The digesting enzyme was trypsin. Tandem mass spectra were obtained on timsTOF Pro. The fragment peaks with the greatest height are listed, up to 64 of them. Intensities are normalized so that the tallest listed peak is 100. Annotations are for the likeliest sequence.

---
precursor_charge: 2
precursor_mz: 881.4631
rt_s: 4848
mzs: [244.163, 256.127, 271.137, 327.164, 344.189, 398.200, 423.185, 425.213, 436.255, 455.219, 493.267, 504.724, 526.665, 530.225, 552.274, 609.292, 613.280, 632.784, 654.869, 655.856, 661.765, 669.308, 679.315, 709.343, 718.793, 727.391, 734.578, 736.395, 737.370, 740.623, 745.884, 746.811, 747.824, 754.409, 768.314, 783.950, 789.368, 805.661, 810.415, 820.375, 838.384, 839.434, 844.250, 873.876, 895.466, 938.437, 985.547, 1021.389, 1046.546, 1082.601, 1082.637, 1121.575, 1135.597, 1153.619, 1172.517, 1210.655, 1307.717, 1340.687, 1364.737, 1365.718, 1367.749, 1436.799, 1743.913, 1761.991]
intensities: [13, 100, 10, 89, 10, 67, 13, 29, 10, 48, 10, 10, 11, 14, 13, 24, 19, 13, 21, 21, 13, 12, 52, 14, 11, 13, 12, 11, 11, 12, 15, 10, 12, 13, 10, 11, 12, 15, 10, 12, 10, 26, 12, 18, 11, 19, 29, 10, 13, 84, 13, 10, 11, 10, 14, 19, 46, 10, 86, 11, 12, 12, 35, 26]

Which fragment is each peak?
{"244.16": "y2", "256.13": "b3", "271.14": "int AAAG", "327.16": "b4", "398.20": "b5", "436.26": "int PGAPL", "455.22": "b6", "552.27": "b7", "609.29": "b8", "613.28": "int PLSADE", "985.55": "y9", "1082.60": "y10", "1153.62": "y11", "1210.66": "y12", "1307.72": "y13", "1364.74": "y14"}

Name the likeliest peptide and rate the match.
* (+42.01)-AAAAAGPGAPLSADELLPK (0.99)

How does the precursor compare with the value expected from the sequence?
Calculation gives m/z 881.4727, hence an error of -10.9 ppm.

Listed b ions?
b3, b4, b5, b6, b7 and b8.

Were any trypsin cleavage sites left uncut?
No missed cleavages.